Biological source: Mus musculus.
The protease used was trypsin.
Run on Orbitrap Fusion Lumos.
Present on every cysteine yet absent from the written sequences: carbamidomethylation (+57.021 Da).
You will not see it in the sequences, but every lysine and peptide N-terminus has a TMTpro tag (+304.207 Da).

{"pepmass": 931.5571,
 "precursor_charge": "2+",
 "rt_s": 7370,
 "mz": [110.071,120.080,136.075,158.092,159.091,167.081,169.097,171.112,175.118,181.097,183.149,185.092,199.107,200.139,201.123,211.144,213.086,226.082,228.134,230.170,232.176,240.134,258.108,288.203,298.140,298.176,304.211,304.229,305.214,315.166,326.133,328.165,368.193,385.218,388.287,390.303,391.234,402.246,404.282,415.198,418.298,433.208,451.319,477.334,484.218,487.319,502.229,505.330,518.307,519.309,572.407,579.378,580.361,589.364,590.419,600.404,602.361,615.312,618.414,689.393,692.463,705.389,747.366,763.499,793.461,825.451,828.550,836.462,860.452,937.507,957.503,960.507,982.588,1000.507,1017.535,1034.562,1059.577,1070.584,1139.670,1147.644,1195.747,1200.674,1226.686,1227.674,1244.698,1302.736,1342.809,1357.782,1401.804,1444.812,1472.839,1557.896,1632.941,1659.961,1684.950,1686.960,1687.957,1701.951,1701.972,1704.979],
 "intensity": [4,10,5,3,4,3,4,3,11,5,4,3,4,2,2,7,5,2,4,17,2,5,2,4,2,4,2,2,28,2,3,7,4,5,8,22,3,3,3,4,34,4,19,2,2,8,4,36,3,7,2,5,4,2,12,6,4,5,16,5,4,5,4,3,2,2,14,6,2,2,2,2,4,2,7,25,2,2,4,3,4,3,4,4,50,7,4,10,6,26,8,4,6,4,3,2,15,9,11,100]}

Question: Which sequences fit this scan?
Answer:
* ISLPLPTFSSLNLR, 99%

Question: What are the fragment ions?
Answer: {"y1+": 175.12, "y2+": 288.20, "y3+": 402.25, "y5+": 602.36, "y6+": 689.39, "y7+": 836.46, "y8+": 937.51, "y9+": 1034.56, "y10+": 1147.64, "y11+": 1244.70, "y12+": 1357.78, "y13+": 1444.81, "b1+": 418.30, "b2+": 505.33, "b3+": 618.41, "b5+": 828.55, "y1-NH3+": 158.09, "y3-NH3+": 385.22, "y9-NH3+": 1017.54, "y11-H2O+": 1226.69, "y11-NH3+": 1227.67, "b2-H2O+": 487.32, "b3-H2O+": 600.40, "b12-NH3+": 1557.90, "a1+": 390.30, "a2+": 477.33, "a3+": 590.42, "int(PT-CO)": 171.11, "int(PT-H2O)": 181.10, "int(LP-CO)": 183.15, "int(PT)": 199.11, "int(LN-CO)": 200.14, "int(SL)": 201.12, "int(LP)": 211.14, "int(LN)": 228.13, "int(SLP)": 298.18, "int(SLN)": 315.17, "int(PTFS)": 433.21, "immonium F": 120.08, "intact tag": 305.21}
Likely co-fragmented peptide: EKLCYVALDFEQEMATAASSSSLEK (4+, m/z 930.74): y1+ 451.32, y2+ 580.36, b4+ 1139.67, b5+ 1302.74, b6+ 1401.80, b7+ 1472.84